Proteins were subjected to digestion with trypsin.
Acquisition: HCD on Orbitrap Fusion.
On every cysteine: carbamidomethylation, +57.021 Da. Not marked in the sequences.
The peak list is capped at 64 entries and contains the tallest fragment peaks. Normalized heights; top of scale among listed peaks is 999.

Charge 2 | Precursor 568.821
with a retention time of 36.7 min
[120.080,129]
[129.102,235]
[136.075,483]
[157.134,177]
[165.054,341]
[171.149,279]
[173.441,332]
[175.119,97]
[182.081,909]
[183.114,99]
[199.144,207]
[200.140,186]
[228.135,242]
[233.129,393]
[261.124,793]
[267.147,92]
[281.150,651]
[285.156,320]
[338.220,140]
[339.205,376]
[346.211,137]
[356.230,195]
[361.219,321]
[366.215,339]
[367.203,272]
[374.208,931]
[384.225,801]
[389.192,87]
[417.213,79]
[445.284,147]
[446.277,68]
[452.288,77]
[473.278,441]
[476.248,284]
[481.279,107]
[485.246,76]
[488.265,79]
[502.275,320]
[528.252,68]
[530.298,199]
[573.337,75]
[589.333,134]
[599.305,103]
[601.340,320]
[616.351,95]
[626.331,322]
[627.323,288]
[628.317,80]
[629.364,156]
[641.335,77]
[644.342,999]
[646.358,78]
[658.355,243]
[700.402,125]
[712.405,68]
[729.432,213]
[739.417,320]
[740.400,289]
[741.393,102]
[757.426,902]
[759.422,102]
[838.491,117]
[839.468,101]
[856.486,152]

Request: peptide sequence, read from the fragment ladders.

The 2+ precursor at m/z 568.821 corresponds to a neutral mass of 1135.627 Da.

b series, reading in from the N-terminus, initial value a proton (1.007):
b2 228.135: +227.128 = a gap that could be A + R, or L/I + N, or Q + V
b3 285.156: +57.021 = G
b4 384.225: +99.069 = V
b5 481.279: +97.054 = P
b6 644.342: +163.063 = Y
b7 757.426: +113.084 = L/I
b8 856.486: +99.060 = V
Subtract the last b ion from the whole peptide (MH+, less water): 262.14 = a gap that could be V + Y

That gives [227.128 Da]GVPYLV[262.14 Da]; these steps do not settle the rest. Read L as L or I.

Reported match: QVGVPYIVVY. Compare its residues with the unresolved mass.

QV accounts for the 227.128 gap (calc. 227.127).
VY accounts for the 262.14 gap (calc. 262.132).
Calculated mass 1135.628 Da; observed 1135.627 Da.

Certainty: 99%
Explained peaks: {"imm(Y)": 136.075, "int(VV-CO)": 171.149, "y1": 182.081, "int(VV)": 199.144, "a2": 200.140, "b2": 228.135, "int(PY-CO)": 233.129, "int(PY)": 261.124, "b3-H2O": 267.147, "y2": 281.150, "b3": 285.156, "a4": 356.230, "b4-H2O": 366.215, "int(PYI)": 374.208, "b4": 384.225, "int(GVPY)": 417.213, "int(VPYI)": 473.278, "b5": 481.279, "a6": 616.351, "b6-H2O": 626.331, "b6": 644.342, "a7": 729.432, "b7-H2O": 739.417, "b7-NH3": 740.400, "b7": 757.426, "b8-H2O": 838.491, "b8-NH3": 839.468, "b8": 856.486}